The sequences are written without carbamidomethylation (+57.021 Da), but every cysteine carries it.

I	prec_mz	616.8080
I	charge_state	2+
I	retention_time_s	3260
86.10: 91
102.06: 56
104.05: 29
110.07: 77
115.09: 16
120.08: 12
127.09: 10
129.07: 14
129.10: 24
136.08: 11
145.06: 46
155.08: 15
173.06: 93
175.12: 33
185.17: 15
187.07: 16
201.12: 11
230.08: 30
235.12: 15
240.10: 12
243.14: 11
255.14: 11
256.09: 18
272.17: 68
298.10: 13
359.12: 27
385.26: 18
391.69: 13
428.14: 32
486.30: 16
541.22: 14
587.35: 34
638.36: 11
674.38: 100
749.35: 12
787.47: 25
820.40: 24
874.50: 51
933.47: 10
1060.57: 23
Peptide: [Carbamyl]-EGESLSTTLPR - 99%
Modifications: carbamylation on the N-terminus
Calculated mass: 1231.6044 Da
Cleavages seen: 10 of 10
Source protein: Zinc finger protein 827 (ZNF827, Q17R98)
Residues: 602-612
Precursor neutral mass: 1231.601 Da
Marked peaks: 674.38 is y6, 173.06 is b1, 86.10 is imm L/I, 272.17 is y2, 102.06 is imm E, 874.50 is y8, 145.06 is a1, 587.35 is y5, 175.12 is y1, 428.14 is b4-H2O, 230.08 is b2, 359.12 is b3, 787.47 is y7, 1060.57 is y10, 385.26 is y3, 486.30 is y4, 187.07 is int(GE), 541.22 is b5-H2O, 255.14 is y2-NH3, 201.12 is int(SL)

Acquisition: The biological source of the sample is Homo sapiens. The sample was digested using trypsin. For these spectra the fragmentation method was HCD.